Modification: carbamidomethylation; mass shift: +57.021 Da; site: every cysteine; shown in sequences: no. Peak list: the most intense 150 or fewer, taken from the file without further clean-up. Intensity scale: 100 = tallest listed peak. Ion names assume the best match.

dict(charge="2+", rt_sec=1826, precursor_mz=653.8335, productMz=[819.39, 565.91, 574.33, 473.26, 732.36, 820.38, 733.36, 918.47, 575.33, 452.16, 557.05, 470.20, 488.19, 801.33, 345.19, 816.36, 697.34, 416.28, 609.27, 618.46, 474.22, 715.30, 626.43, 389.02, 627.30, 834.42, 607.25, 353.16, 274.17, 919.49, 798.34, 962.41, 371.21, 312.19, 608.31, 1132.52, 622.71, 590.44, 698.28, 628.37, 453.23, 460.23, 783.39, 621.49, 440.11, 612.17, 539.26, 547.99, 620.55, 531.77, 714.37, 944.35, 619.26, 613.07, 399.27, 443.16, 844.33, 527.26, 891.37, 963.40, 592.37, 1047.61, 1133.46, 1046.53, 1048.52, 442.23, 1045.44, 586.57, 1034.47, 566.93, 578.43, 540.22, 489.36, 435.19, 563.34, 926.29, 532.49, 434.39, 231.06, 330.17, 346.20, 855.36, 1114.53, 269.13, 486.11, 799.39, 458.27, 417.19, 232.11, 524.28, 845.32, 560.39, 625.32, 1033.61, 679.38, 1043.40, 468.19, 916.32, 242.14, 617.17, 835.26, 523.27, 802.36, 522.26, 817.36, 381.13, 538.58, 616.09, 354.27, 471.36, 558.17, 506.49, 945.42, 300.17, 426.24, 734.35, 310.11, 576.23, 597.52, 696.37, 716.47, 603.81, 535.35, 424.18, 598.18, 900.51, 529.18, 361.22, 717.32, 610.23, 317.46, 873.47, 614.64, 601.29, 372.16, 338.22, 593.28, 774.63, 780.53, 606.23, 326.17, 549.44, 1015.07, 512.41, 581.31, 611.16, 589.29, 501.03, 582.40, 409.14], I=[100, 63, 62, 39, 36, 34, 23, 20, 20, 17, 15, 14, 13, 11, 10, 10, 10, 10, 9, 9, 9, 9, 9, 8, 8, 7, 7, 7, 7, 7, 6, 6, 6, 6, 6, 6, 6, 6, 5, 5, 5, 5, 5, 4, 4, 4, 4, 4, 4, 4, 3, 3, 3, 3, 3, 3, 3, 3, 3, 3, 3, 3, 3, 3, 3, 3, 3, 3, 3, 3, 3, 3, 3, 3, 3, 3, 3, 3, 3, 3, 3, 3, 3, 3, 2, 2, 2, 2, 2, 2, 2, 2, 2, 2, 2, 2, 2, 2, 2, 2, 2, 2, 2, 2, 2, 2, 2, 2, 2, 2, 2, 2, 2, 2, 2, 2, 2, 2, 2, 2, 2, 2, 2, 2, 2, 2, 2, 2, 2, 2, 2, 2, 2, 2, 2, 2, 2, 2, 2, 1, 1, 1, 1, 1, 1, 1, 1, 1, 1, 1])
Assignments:
- 274.17: y2 +VR
- 345.19: y3 +A
- 416.28: y4 +A
- 473.26: y5 +G
- 574.33: y6 +T
- 732.36: y8 +SA
- 819.39: y9 +S
- 918.47: y10 +V
- 1047.61: y11 +E
- 618.46: y13^2 +ST
- 488.19: b5
- 733.36: b8 +SSA
- 834.42: b9 +T
- 891.37: b10 +G
- 962.41: b11 +A
- 1132.52: b13 +AV
- 714.37: y8-H2O
- 801.33: y9-H2O
- 565.91: y12-H2O^2
- 609.27: y13-H2O^2
- 242.14: b3-H2O
- 371.21: b4-H2O
- 470.20: b5-H2O
- 816.36: b9-H2O
- 1114.53: b13-H2O
- 460.23: a5
- 715.30: b8-H2O or y8-NH3
- 372.16: b4-H2O+i
- 417.19: y4+i
- 471.36: b5-H2O+i
- 474.22: y5+i
- 489.36: b5+i
- 734.35: b8+i
- 817.36: b9-H2O+i
- 820.38: y9+i
- 835.26: b9+i
- 919.49: y10+i
- 963.40: b11+i
- 1133.46: b13+i
Hits:
  ASTEVSSATGAAVR	99%
Modified residues: none | Chemical formula: C52H91N17O22 | Precursor error: -0.0 ppm | Intensity explained: 61% | Cleavages seen: 11 of 13 | Source protein: GRAM domain-containing protein (TCDM_07814, V5D9R6) | Protein positions: 102-115 | Order not fixed by the main ion series: S2-T3, S7-A8

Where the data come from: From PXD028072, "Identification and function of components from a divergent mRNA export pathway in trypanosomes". The sample originates from Trypanosoma cruzi Dm28c. The protease used was trypsin. Acquired on LTQ Orbitrap XL ETD. Fragments were measured at unit resolution, so match them within 0.5 m/z.